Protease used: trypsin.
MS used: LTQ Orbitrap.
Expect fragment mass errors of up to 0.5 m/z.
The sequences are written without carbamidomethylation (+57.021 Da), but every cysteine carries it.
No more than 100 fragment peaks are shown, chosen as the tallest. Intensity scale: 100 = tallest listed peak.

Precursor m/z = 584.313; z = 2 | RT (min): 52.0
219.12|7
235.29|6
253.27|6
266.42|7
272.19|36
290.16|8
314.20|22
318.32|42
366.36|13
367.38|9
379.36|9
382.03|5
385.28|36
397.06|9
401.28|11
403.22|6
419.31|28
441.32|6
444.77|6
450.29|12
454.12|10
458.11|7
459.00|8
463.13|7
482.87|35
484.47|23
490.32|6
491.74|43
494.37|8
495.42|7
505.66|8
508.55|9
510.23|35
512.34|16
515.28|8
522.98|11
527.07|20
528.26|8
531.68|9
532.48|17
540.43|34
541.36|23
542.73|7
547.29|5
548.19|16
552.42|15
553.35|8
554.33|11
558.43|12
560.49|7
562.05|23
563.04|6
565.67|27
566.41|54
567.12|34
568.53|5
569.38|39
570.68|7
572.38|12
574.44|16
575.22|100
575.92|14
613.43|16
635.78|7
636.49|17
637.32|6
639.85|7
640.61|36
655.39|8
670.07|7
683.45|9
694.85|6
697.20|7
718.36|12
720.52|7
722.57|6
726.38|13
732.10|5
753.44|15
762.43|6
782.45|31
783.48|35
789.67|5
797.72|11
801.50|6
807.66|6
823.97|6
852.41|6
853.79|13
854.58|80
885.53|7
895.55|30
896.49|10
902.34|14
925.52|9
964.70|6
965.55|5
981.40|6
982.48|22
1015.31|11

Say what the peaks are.
266.42	y2
379.36	y3
450.29	y4
636.49	y6
783.48	y7
854.58	y8
982.48	y9
491.74	y9²⁺
314.20	b3
385.28	b4
718.36	b7
902.34	b9
964.70	y9-H2O
515.28	b5-NH3
885.53	b9-NH3
575.22	precursor-H2O²⁺
637.32	y6 M+1

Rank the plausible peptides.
{"NAQAM[Oxidation]ADALLK[Label:13C(6)]": "99%"}

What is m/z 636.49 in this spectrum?
At m/z 636.49 the ion is y6, which denotes the last 6 residues (ADALLK), charge 1+.

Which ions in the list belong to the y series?
y2, y3, y4, y6, y7, y8 and y9.